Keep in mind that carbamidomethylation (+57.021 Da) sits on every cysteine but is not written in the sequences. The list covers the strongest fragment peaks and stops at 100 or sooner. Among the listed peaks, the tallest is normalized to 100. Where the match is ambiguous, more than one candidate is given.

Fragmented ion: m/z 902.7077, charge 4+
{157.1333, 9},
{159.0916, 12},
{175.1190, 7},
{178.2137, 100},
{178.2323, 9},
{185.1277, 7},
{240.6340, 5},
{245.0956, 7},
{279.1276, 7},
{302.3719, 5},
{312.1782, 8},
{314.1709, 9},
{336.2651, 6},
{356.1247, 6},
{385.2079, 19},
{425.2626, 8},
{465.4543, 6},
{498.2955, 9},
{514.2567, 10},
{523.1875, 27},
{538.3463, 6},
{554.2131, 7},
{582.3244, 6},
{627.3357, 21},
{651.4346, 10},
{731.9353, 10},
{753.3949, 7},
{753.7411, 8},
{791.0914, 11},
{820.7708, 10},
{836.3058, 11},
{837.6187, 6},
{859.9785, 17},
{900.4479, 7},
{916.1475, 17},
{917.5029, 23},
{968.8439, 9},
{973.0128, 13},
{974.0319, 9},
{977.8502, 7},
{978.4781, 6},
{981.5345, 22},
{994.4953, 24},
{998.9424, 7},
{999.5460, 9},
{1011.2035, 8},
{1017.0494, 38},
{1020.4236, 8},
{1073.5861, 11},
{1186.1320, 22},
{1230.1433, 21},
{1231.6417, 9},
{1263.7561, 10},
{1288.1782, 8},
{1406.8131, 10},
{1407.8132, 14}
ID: ALEALEPM[Oxidation]YDPDTLAQDANAAQQELK[GG]LLLHR [0.99]
Modifications: oxidation on M8 and a diglycine remnant of ubiquitin on K26 | Chemical formula: C156H251N43O53S | Calculated mass: 3606.7988 Da | Backbone bonds with an ion: 18 of 30 | From protein: General transcription factor 3C polypeptide 3 (GTF3C3, Q9Y5Q9) | Taxon: Homo sapiens | Measured neutral mass: 3606.802 Da | Residues whose order the peaks leave open: A1-L2, P7-D10, P11-T13, A18-A20, A21-Q22, Q23-K26
Labelled peaks:
a2	157.1333
y1	175.1190
b2	185.1277
PM[Oxidation] internal	245.0956
y2	312.1782
b3	314.1709
b4	385.2079
y3	425.2626
b5	498.2955
PM[Oxidation]YD internal	523.1875
y4	538.3463
b6	627.3357
y5	651.4346
y11²⁺	731.9353
y14²⁺	859.9785
y15²⁺	917.5029
y16-NH3²⁺	973.0128
y16²⁺	981.5345
y25³⁺	994.4953
y17²⁺	1017.0494
y18²⁺	1073.5861
y21²⁺	1230.1433
y9	1263.7561

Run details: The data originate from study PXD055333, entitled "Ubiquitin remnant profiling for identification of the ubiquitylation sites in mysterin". This one is from Homo sapiens. The sample: strain: HEK293T; material: cells; genotype: mysterin RING finger mutant (H4014N) overexpression; extract: K-ε-GG ubiquitin remnant peptide enrichment. The protease used was trypsin. Spectra were acquired by HCD fragmentation; the instrument was Orbitrap Fusion Lumos.